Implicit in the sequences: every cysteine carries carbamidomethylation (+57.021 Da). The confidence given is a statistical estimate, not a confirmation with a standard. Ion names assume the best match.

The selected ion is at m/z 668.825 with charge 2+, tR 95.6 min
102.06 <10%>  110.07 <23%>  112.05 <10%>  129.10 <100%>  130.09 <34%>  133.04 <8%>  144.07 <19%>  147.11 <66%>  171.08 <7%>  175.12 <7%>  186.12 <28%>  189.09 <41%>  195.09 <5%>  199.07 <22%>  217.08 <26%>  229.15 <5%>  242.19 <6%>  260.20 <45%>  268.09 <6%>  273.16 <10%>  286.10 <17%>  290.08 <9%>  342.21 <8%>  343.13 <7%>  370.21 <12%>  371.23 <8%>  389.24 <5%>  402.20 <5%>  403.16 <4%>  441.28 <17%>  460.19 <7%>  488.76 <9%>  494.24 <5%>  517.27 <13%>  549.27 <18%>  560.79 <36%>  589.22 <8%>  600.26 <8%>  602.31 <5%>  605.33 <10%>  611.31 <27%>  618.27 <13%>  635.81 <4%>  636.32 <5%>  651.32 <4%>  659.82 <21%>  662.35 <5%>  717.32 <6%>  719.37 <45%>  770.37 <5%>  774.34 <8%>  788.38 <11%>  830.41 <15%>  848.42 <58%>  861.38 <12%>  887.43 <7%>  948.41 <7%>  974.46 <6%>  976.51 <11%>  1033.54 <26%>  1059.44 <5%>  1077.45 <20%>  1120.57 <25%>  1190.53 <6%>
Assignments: 102.06 immonium E | 129.10 y1-H2O | 130.09 y1-NH3 | 133.04 immonium C(cam) | 147.11 y1 | 186.12 GK internal | 189.09 a2 | 199.07 b2-H2O | 217.08 b2 | 242.19 y2-H2O | 260.20 y2 | 273.16 SGK internal | 286.10 b3-H2O | 290.08 CE internal | 343.13 b4-H2O | 371.23 y3-H2O | 389.24 y3 | 402.20 SGKE internal | 403.16 LCE internal | 460.19 EGLC internal | 488.76 y8++ | 517.27 y9++ | 549.27 y4 | 560.79 y10++ | 600.26 b6-H2O | 602.31 y11-H2O++ | 611.31 y11++ | 618.27 b6 | 659.82 precursor-H2O++ | 662.35 y5 | 719.37 y6 | 770.37 b8-H2O | 788.38 b8 | 830.41 y7-H2O | 848.42 y7 | 948.41 b9 | 976.51 y8 | 1033.54 y9 | 1059.44 b10-H2O | 1077.45 b10 | 1120.57 y10 | 1190.53 b11
Proposed peptide: DTSGKEGLCEIK (secure)
Modified residues: only the fixed ones | Elemental formula: C54H93N15O22S | Theoretical neutral mass: 1335.6340 Da | Share of listed intensity explained: 81%

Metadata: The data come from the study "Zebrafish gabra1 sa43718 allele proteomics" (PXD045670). organism=Danio rerio. Experimental condition: material: whole brain homogenate. The protease here was trypsin. Acquisition was done on Q Exactive.